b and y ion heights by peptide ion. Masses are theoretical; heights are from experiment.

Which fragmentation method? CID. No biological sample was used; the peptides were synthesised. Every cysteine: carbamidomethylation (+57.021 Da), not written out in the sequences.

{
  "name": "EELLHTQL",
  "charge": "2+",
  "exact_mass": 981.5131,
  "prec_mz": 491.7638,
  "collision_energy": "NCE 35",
  "mz_values": [259.092, 260.160, 361.208, 362.187, 362.721, 372.177, 426.217, 427.243, 485.261, 498.267, 611.351, 622.320, 723.367, 724.435, 851.426, 853.478],
  "intensity_values": [1053, 1053, 2807, 877, 2983, 702, 9999, 1053, 702, 4211, 3859, 526, 1053, 2983, 1754, 351],
  "annotation": ["b2", "y2", "y3", "b6++", "y6++", "b3", "b7++", "y7++", "b4", "y4", "y5", "b5", "b6", "y6", "b7", "y7"]
}

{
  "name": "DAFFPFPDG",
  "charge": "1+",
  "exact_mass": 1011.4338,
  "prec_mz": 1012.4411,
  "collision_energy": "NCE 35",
  "mz_values": [288.119, 334.140, 435.187, 481.208, 532.240, 578.261, 679.309, 725.329, 822.382, 826.377, 897.414, 937.409],
  "intensity_values": [600, 400, 200, 700, 9999, 800, 3899, 5497, 900, 1300, 200, 6298],
  "annotation": ["y3", "b3", "y4", "b4", "y5", "b5", "y6", "b6", "b7", "y7", "y8", "b8"]
}

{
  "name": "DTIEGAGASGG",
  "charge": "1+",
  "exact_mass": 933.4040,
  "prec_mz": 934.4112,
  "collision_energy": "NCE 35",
  "mz_values": [330.166, 419.188, 459.209, 476.210, 516.230, 587.267, 605.253, 644.289, 715.326, 718.337, 802.358, 819.384, 859.379],
  "intensity_values": [100, 700, 100, 3100, 100, 1999, 2199, 1400, 9999, 1200, 9398, 200, 2600],
  "annotation": ["b3", "y6", "b4", "y7", "b5", "b6", "y8", "b7", "b8", "y9", "b9", "y10", "b10"]
}

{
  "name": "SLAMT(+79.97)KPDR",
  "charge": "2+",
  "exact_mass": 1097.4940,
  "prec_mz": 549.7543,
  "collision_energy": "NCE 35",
  "mz_values": [175.119, 201.123, 258.150, 272.160, 290.146, 348.657, 356.659, 387.199, 403.201, 405.185, 414.178, 449.696, 462.698, 506.238, 515.294, 584.215, 696.308, 712.310, 809.363, 827.348, 898.385, 924.390],
  "intensity_values": [1899, 1899, 100, 2600, 300, 100, 300, 5097, 800, 400, 1100, 9999, 800, 1800, 4899, 200, 900, 900, 300, 1700, 2199, 1899],
  "annotation": ["y1", "b2", "y4++", "b3", "y2", "y5++", "b6++", "y3", "b4", "b7++", "y6++", "y7++", "b8++", "y8++", "y4", "b5", "y5", "b6", "b7", "y6", "y7", "b8"]
}

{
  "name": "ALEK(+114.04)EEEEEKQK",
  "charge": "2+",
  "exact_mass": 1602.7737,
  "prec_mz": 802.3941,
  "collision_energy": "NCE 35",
  "mz_values": [275.171, 314.171, 403.266, 532.309, 536.743, 556.309, 645.812, 661.352, 665.312, 685.352, 710.334, 729.341, 766.876, 790.394, 814.394, 919.437, 943.437, 1048.479, 1072.479, 1201.522, 1290.617, 1329.617, 1419.660, 1457.675],
  "intensity_values": [1700, 600, 4299, 3701, 100, 2800, 9501, 6000, 200, 3000, 9599, 3300, 3300, 4699, 1300, 6899, 1999, 9999, 3601, 6401, 1999, 2900, 1000, 1600],
  "annotation": ["y2", "b3", "y3", "y4", "b8++", "b4", "y9++", "y5", "b10++", "b5", "y10++", "b11++", "y11++", "y6", "b6", "y7", "b7", "y8", "b8", "b9", "y9", "b10", "y10", "b11"]
}

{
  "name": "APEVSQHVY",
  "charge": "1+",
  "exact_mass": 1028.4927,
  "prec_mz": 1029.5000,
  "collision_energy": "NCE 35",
  "mz_values": [418.208, 546.267, 612.299, 633.299, 732.367, 749.358, 848.426, 861.410, 958.463],
  "intensity_values": [500, 100, 500, 600, 1000, 3200, 9999, 500, 200],
  "annotation": ["y3", "y4", "b6", "y5", "y6", "b7", "b8", "y7", "y8"]
}

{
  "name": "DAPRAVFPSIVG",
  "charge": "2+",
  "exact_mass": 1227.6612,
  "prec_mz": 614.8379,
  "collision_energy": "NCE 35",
  "mz_values": [427.730, 472.277, 473.279, 511.262, 521.806, 527.788, 577.322, 757.399, 941.484, 1054.568],
  "intensity_values": [200, 1999, 500, 200, 900, 3200, 9999, 2400, 200, 1800],
  "annotation": ["b8++", "y5", "y9++", "b5", "y10++", "b10++", "b11++", "b7", "b9", "b10"]
}

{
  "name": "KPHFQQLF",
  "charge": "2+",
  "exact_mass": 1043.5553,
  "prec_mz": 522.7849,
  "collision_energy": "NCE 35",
  "mz_values": [166.086, 226.155, 279.170, 363.214, 383.703, 407.229, 440.245, 510.282, 535.287, 638.341, 682.356, 766.399, 819.415, 879.484],
  "intensity_values": [300, 2400, 500, 400, 1000, 200, 9999, 400, 100, 500, 300, 1200, 3798, 800],
  "annotation": ["y1", "b2", "y2", "b3", "b6++", "y3", "b7++", "b4", "y4", "b5", "y5", "b6", "y6", "b7"]
}

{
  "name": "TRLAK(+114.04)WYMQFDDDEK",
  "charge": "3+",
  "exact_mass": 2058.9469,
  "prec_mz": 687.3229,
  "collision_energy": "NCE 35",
  "mz_values": [253.608, 258.156, 276.155, 311.122, 342.711, 371.240, 384.656, 391.182, 435.751, 442.277, 448.685, 506.209, 514.206, 517.283, 582.803, 595.737, 621.236, 646.832, 720.366, 768.305, 777.880, 809.846, 835.393, 845.364, 870.494, 892.907, 896.363, 901.906, 957.428, 979.957, 1027.404, 1033.558, 1164.598, 1190.467, 1292.657, 1376.546],
  "intensity_values": [100, 2800, 2600, 200, 500, 900, 300, 1200, 1999, 4899, 700, 2199, 1800, 4099, 5000, 2099, 5000, 3300, 1800, 9999, 1700, 900, 2500, 600, 3000, 3999, 6401, 800, 1500, 300, 8300, 2400, 1100, 2500, 400, 400],
  "annotation": ["y4++", "b2", "y2", "y5++", "b5++", "b3", "y6++", "y3", "b6++", "b4", "y7++", "y4", "y8++", "b7++", "b8++", "y9++", "y5", "b9++", "b10++", "y6", "b11++", "y11++", "b12++", "y12++", "b6", "b13++", "y7", "y13++", "b14++", "y14++", "y8", "b7", "b8", "y9", "b9", "y10"]
}

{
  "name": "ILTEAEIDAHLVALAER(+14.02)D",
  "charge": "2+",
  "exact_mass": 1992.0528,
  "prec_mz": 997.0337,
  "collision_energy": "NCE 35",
  "mz_values": [304.162, 433.204, 457.266, 504.241, 528.303, 612.323, 617.325, 657.345, 668.865, 688.362, 688.875, 733.386, 768.904, 770.429, 787.431, 833.426, 883.950, 885.456, 900.515, 930.515, 940.492, 956.494, 1037.574, 1093.552, 1108.611, 1206.636, 1223.638, 1305.705, 1336.722, 1376.742, 1465.765, 1489.826, 1536.802, 1560.863, 1665.844, 1689.906, 1766.892],
  "intensity_values": [600, 400, 400, 2099, 400, 400, 1500, 1899, 200, 5698, 500, 300, 1200, 200, 5698, 800, 5698, 1200, 4299, 3000, 2199, 500, 5497, 2800, 9398, 2300, 9999, 5800, 5600, 1100, 1500, 1300, 700, 600, 200, 1000, 100],
  "annotation": ["y2", "y3", "b4", "y4", "b5", "y11++", "y5", "b6", "y12++", "y6", "b13++", "y13++", "y14++", "b7", "y7", "y15++", "y16++", "b8", "y8", "b17++", "y17++", "b9", "y9", "b10", "y10", "b11", "y11", "b12", "y12", "b13", "y13", "b14", "y14", "b15", "y15", "b16", "y16"]
}

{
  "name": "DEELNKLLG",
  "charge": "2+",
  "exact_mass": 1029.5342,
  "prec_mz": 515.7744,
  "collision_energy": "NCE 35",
  "mz_values": [189.123, 245.077, 302.207, 374.119, 421.716, 430.302, 478.258, 487.203, 544.345, 601.246, 657.429, 729.341, 786.472, 842.425],
  "intensity_values": [800, 400, 200, 500, 1300, 200, 9999, 900, 500, 200, 500, 500, 600, 4199],
  "annotation": ["y2", "b2", "y3", "b3", "b7++", "y4", "b8++", "b4", "y5", "b5", "y6", "b6", "y7", "b7"]
}

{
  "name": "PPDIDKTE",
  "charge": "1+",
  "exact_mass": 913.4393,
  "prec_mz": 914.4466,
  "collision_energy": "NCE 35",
  "mz_values": [310.140, 377.203, 423.224, 492.230, 538.251, 605.314, 666.346, 720.341, 767.393, 817.394],
  "intensity_values": [1300, 400, 1600, 400, 9799, 1000, 9999, 1400, 2199, 2199],
  "annotation": ["b3", "y3", "b4", "y4", "b5", "y5", "b6", "y6", "b7", "y7"]
}